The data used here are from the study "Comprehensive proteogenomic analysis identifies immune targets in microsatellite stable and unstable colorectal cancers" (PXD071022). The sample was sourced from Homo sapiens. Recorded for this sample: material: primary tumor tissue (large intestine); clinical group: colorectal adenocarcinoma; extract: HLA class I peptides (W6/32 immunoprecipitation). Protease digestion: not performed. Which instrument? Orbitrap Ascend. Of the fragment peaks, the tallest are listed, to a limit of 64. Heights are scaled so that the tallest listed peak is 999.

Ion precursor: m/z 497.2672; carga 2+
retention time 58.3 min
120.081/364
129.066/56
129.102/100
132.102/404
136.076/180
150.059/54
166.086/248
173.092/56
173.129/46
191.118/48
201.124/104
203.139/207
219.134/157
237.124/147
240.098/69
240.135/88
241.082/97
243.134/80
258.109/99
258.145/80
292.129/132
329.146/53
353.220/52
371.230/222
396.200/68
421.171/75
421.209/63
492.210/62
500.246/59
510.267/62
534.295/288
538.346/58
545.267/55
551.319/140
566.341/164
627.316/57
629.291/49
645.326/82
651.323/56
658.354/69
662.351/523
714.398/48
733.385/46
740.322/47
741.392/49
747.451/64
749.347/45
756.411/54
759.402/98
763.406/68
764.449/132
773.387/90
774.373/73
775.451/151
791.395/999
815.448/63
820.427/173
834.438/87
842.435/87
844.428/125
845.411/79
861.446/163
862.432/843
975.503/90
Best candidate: KEIYQEAL
Confidence: high, 99%
PTMs: none; Precursor mass error: +2.0 ppm; Share of listed intensity explained: 58%; Bonds covered: 6 of 7; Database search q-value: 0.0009; From protein: Tetratricopeptide repeat protein 19, mitochondrial (TTC19, Q6DKK2); Position in protein: 338-345; Residues the ladder does not order: K1-E2
Ion assignments: 132.10 y1; 203.14 y2; 258.15 b2; 371.23 b3; 534.30 b4; 662.35 b5; 791.40 b6; 396.20 b6++; 862.43 b7; 240.14 b2-H2O; 353.22 b3-H2O; 645.33 b5-NH3; 773.39 b6-H2O; 774.37 b6-NH3; 844.43 b7-H2O; 845.41 b7-NH3; 834.44 a7; 240.10 int QE-H2O; 243.13 int EI; 258.11 int QE; 292.13 int YQ; 329.15 int QEA; 421.17 int YQE; 492.21 int YQEA; 136.08 immonium Y